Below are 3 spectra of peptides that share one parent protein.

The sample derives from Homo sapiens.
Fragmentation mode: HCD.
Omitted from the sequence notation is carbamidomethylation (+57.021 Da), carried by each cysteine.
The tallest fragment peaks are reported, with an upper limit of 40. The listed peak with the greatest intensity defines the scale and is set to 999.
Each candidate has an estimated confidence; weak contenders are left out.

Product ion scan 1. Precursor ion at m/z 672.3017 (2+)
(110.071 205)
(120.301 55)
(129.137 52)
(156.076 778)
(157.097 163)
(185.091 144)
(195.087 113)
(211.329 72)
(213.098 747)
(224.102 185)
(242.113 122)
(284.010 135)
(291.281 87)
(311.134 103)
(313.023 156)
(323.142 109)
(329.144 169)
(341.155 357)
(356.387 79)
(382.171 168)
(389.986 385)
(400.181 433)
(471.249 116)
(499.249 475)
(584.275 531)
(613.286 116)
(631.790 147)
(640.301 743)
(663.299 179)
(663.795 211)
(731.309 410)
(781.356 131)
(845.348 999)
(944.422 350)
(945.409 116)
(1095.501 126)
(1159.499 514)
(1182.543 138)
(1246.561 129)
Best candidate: PSGSAVNM[Oxidation]GSVQGH - high, 99%
Peak assignments:
(110.071 205) <immonium H>
(120.301 55) <n/a>
(129.137 52) <n/a>
(156.076 778) <y1>
(157.097 163) <a2>
(185.091 144) <b2>
(195.087 113) <y2-18>
(211.329 72) <n/a>
(213.098 747) <y2>
(224.102 185) <b3-18>
(242.113 122) <b3>
(284.010 135) <n/a>
(291.281 87) <n/a>
(311.134 103) <b4-18>
(313.023 156) <n/a>
(323.142 109) <y3-18>
(329.144 169) <b4>
(341.155 357) <y3>
(356.387 79) <n/a>
(382.171 168) <b5-18>
(389.986 385) <n/a>
(400.181 433) <b5>
(471.249 116) <n/a>
(499.249 475) <b6>
(584.275 531) <y6>
(613.286 116) <b7>
(631.790 147) <n/a>
(640.301 743) <parent-64^2>
(663.299 179) <parent-18^2>
(663.795 211) <parent-17^2>
(731.309 410) <y7>
(781.356 131) <y8-64>
(845.348 999) <y8>
(944.422 350) <y9>
(945.409 116) <n/a>
(1095.501 126) <n/a>
(1159.499 514) <y12>
(1182.543 138) <y13-64>
(1246.561 129) <n/a>

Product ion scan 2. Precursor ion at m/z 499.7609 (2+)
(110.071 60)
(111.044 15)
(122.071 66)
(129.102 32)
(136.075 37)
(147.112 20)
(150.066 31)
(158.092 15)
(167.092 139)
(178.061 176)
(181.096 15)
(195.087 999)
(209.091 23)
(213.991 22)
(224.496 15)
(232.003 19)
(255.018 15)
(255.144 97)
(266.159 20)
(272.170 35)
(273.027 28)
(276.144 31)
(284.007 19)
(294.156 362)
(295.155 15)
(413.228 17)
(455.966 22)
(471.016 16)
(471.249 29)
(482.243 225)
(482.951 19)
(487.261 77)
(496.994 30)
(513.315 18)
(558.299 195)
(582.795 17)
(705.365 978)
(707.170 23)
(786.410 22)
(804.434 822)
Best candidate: GHVFASQPR - high, 99%
Peak assignments:
(110.071 60) <immonium H>
(111.044 15) <n/a>
(122.071 66) <n/a>
(129.102 32) <n/a>
(136.075 37) <n/a>
(147.112 20) <n/a>
(150.066 31) <n/a>
(158.092 15) <y1-17>
(167.092 139) <a2>
(178.061 176) <n/a>
(181.096 15) <n/a>
(195.087 999) <b2>
(209.091 23) <n/a>
(213.991 22) <n/a>
(224.496 15) <n/a>
(232.003 19) <n/a>
(255.018 15) <n/a>
(255.144 97) <y2-17>
(266.159 20) <a3>
(272.170 35) <y2>
(273.027 28) <n/a>
(276.144 31) <b3-18>
(284.007 19) <n/a>
(294.156 362) <b3>
(295.155 15) <n/a>
(413.228 17) <n/a>
(455.966 22) <n/a>
(471.016 16) <n/a>
(471.249 29) <y8^2>
(482.243 225) <n/a>
(482.951 19) <n/a>
(487.261 77) <y4>
(496.994 30) <n/a>
(513.315 18) <n/a>
(558.299 195) <y5>
(582.795 17) <n/a>
(705.365 978) <y6>
(707.170 23) <n/a>
(786.410 22) <n/a>
(804.434 822) <y7>

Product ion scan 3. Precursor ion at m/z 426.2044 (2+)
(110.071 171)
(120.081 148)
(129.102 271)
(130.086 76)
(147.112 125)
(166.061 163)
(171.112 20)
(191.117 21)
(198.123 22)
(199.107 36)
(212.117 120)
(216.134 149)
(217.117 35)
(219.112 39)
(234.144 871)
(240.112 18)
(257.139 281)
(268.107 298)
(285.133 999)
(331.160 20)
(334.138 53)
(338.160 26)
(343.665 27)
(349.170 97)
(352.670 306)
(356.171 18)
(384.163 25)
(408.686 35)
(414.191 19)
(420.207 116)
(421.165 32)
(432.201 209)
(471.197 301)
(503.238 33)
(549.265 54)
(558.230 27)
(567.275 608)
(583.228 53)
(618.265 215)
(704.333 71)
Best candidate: FHFADSK - high, 99%
Peak assignments:
(110.071 171) <immonium H>
(120.081 148) <immonium F>
(129.102 271) <y1-18>
(130.086 76) <y1-17>
(147.112 125) <y1>
(166.061 163) <n/a>
(171.112 20) <n/a>
(191.117 21) <int. FA-28>
(198.123 22) <n/a>
(199.107 36) <n/a>
(212.117 120) <n/a>
(216.134 149) <y2-18>
(217.117 35) <y2-17>
(219.112 39) <int. FA>
(234.144 871) <y2>
(240.112 18) <n/a>
(257.139 281) <a2>
(268.107 298) <n/a>
(285.133 999) <b2>
(331.160 20) <y3-18>
(334.138 53) <int. FAD>
(338.160 26) <n/a>
(343.665 27) <y6-18^2>
(349.170 97) <y3>
(352.670 306) <y6^2>
(356.171 18) <int. HFA>
(384.163 25) <n/a>
(408.686 35) <n/a>
(414.191 19) <b3-18>
(420.207 116) <y4>
(421.165 32) <n/a>
(432.201 209) <b3>
(471.197 301) <int. HFAD>
(503.238 33) <b4>
(549.265 54) <y5-18>
(558.230 27) <n/a>
(567.275 608) <y5>
(583.228 53) <n/a>
(618.265 215) <b5>
(704.333 71) <y6>

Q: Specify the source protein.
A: Protein PRRC2B (PRRC2B, Q5JSZ5).